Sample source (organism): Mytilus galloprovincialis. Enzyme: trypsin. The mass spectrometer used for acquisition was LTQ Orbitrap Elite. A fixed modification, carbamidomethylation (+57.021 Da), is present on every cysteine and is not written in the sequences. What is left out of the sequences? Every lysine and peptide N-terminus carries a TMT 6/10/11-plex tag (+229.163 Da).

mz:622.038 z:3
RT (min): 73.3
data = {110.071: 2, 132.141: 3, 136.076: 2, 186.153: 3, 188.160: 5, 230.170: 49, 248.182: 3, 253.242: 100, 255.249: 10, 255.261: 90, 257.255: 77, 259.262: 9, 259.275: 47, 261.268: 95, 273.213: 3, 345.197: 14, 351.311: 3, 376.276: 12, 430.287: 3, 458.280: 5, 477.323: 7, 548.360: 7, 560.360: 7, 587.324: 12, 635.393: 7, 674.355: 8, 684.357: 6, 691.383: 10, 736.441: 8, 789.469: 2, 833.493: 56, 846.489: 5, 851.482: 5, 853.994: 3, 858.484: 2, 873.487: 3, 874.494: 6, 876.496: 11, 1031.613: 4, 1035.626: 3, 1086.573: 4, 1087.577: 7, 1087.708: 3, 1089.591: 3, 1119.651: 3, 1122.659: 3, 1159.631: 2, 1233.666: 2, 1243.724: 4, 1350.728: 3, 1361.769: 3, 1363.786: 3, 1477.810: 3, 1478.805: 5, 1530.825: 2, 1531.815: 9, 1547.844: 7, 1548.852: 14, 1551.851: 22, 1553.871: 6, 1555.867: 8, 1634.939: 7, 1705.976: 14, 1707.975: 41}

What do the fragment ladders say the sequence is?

With a charge of 3+, the precursor at m/z 622.038 amounts to 1863.092 Da as a neutral molecule.

Take water plus a proton (19.018) as the start and read the y series from the C-terminus:
y1 376.276: +357.258 = K(+229.16)
y2 477.323: +101.047 = T
y3 548.360: +71.037 = A
y4 635.393: +87.033 = S
y5 736.441: +101.048 = T
y6 833.493: +97.052 = P
Step from the final y ion to the whole peptide (MH+): 1030.61 = a stretch that the mass alone does not identify

Reading from the N-terminal end, the b series starts at a proton (1.007):
b1 345.197: +344.190 = D with the terminal +229.16
b2 458.280: +113.083 = L/I
b3 587.324: +129.044 = E
b4 674.355: +87.031 = S
b5 1031.613: +357.258 = K(+229.16)

Spectrum assigned to DLESKPTSATK (calc. 1863.092 Da). Note that the steps do not separate L from I.

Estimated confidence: 0.99
Fragment annotation:
- whole tag, 230.170
- b1, 345.197
- y1, 376.276
- a2, 430.287
- b2, 458.280
- y2, 477.323
- y3, 548.360
- b3, 587.324
- y4, 635.393
- b4, 674.355
- y5, 736.441
- y6, 833.493
- b5, 1031.613